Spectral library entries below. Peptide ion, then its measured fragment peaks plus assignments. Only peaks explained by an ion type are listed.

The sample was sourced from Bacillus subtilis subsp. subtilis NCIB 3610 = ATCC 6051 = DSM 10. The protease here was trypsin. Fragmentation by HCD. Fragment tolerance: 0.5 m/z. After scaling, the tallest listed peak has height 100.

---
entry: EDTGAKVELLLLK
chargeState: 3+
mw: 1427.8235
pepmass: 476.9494
peaks:
  - [245.13, 33.4, "b2"]
  - [260.14, 85.7, "y2"]
  - [345.98, 19.7, "b3"]
  - [373.30, 77.2, "y3"]
  - [374.22, 17.7, "y3 isotope"]
  - [486.22, 75.5, "y4"]
  - [487.23, 27.0, "y4 isotope"]
  - [514.07, 21.5, "y9^2+"]
  - [542.46, 100.0, "y10^2+"]
  - [593.09, 90.9, "y11^2+"]
  - [599.36, 41.6, "y5"]
  - [600.25, 17.9, "y5 isotope"]
  - [650.42, 28.7, "y12^2+"]
  - [728.32, 54.2, "y6"]
  - [729.35, 18.6, "y6 isotope"]
  - [827.42, 39.3, "y7"]
  - [828.50, 11.4, "y7 isotope"]
Conf.: very high

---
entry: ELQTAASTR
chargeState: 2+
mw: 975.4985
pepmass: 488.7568
peaks:
  - [215.26, 60.0, "a2"]
  - [225.14, 23.2, "b2-H2O"]
  - [243.15, 14.0, "b2"]
  - [258.13, 7.7, "y2-H2O"]
  - [276.07, 10.6, "y2"]
  - [343.20, 6.9, "a3"]
  - [353.19, 28.9, "b3-H2O"]
  - [358.81, 46.5, "y7-H2O^2+"]
  - [363.26, 34.6, "y3"]
  - [371.10, 8.7, "b3"]
  - [416.16, 5.7, "y4-H2O"]
  - [434.21, 69.6, "y4"]
  - [435.20, 9.5, "y4 isotope"]
  - [454.16, 12.7, "b4-H2O"]
  - [505.20, 62.4, "y5"]
  - [506.28, 14.6, "y5 isotope"]
  - [588.30, 6.8, "y6-H2O"]
  - [606.26, 100.0, "y6"]
  - [607.21, 19.5, "y6 isotope"]
  - [734.31, 46.0, "y7"]
  - [735.35, 12.4, "y7 isotope"]
Conf.: very high